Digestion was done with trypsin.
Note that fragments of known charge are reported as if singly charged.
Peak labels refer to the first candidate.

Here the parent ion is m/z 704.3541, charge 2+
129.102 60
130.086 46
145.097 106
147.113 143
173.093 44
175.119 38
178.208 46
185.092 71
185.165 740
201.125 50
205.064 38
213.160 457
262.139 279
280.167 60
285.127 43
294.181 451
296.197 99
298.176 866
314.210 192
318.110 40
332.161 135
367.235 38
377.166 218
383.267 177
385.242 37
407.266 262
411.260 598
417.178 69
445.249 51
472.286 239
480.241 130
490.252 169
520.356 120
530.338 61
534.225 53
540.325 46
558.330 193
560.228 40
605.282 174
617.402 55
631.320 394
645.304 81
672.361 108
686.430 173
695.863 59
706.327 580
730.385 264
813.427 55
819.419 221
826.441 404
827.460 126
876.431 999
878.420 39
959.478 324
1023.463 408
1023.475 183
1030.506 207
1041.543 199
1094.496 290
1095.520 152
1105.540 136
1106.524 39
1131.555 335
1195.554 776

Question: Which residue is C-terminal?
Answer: K (lysine).

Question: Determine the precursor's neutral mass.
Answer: 1406.694 Da, obtained as 2 × (m/z − 1.00728).

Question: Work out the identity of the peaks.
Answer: y1 +K = 147.113; y2 +D = 262.139; y3 +D = 377.166; y4 +I = 490.252; y5 +D = 605.282; y6 +T = 706.327; y7 +I = 819.419; y8 +G = 876.431; y9 +M[+15.9949] = 1023.463; y10 +A = 1094.496; y11 +T = 1195.554; b2 +LV = 213.160; b3 +T = 314.210; b4 +A = 385.242; y1-H2O = 129.102; y1-NH3 = 130.086; y10-CH4SO = 1030.506; y11-CH4SO = 1131.555; b3-H2O = 296.197; b4-H2O = 367.235; a2 = 185.165; precursor-CH4SO^2 = 672.361; int TA-CO = 145.097; int TA = 173.093; int VT = 201.125; int M[+15.9949]G = 205.064

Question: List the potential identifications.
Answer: LVTAM[+15.9949]GITDIDDK
Probability: 0.99
Alternatives: -

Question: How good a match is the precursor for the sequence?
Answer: A theoretical m/z of 704.3554 puts the error at -1.9 ppm.

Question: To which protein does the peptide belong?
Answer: cysteine--tRNA ligase (SFRICE_013065, A0A2H1X2E2, Spodoptera frugiperda), residues 96 to 108; number of other genes with the same peptide: 2.

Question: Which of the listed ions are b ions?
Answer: b2, b3 and b4.